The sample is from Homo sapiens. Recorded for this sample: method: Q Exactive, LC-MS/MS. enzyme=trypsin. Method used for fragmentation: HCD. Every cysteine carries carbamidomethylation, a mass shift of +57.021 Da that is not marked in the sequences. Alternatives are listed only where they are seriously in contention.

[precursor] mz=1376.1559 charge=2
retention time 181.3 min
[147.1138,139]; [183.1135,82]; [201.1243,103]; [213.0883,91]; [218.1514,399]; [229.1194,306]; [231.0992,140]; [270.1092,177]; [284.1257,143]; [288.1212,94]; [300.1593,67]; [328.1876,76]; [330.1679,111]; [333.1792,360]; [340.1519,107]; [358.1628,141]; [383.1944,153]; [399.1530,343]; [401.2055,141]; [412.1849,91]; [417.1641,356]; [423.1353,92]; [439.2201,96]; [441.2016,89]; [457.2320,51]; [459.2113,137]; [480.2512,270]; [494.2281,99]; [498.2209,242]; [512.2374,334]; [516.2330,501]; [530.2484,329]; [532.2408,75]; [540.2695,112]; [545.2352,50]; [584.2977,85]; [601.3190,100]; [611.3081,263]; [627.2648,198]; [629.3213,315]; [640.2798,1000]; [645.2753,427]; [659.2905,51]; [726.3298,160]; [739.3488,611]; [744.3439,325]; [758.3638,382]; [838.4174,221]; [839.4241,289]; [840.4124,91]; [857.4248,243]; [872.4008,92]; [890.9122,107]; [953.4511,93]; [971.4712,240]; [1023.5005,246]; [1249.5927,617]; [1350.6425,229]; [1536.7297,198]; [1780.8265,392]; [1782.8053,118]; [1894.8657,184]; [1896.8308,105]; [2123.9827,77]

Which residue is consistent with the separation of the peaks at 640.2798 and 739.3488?
The interval measures 99.0690 and matches valine (V), residue mass 99.0684.

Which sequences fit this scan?
  IDATQ(+0.98)VEVNPFGETPEGQVVCFDAK (prob. 99%)

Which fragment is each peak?
y(1) (147.1138), y(2) (218.1514), y(3) (333.1792), y(4) (480.2512), y(5) (640.2798), y(6) (739.3488), y(7) (838.4174), y(9) (1023.5005), y(11) (1249.5927), y(12) (1350.6425), y(16) (1780.8265), y(16)(2+) (890.9122), y(17) (1894.8657), b(2) (229.1194), b(3) (300.1593), b(4) (401.2055), b(5) (530.2484), b(6) (629.3213), b(7) (758.3638), b(8) (857.4248), b(9) (971.4712), b(4)-H2O (383.1944), b(5)-H2O (512.2374), b(6)-H2O (611.3081), b(8)-H2O (839.4241), b(8)-NH3 (840.4124), b(9)-H2O (953.4511), a(2) (201.1243), a(6) (601.3190), TQ(+0.98)-H2O internal (213.0883), TQ(+0.98) internal (231.0992), DAT-H2O internal (270.1092), PEG internal (284.1257), DAT internal (288.1212), VEV internal (328.1876), TQ(+0.98)V internal (330.1679), Q(+0.98)VE-H2O internal (340.1519), Q(+0.98)VE internal (358.1628), PEGQ internal (412.1849), DATQ(+0.98) internal (417.1641), CFD internal (423.1353), Q(+0.98)VEV internal (457.2320), TQ(+0.98)VE internal (459.2113), PFGET internal (532.2408)

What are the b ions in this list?
b2, b3, b4, b5, b6, b7, b8 and b9.

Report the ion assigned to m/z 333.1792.
The signal at m/z 333.1792 corresponds to y(3), namely the last 3 residues (DAK), charge 1+.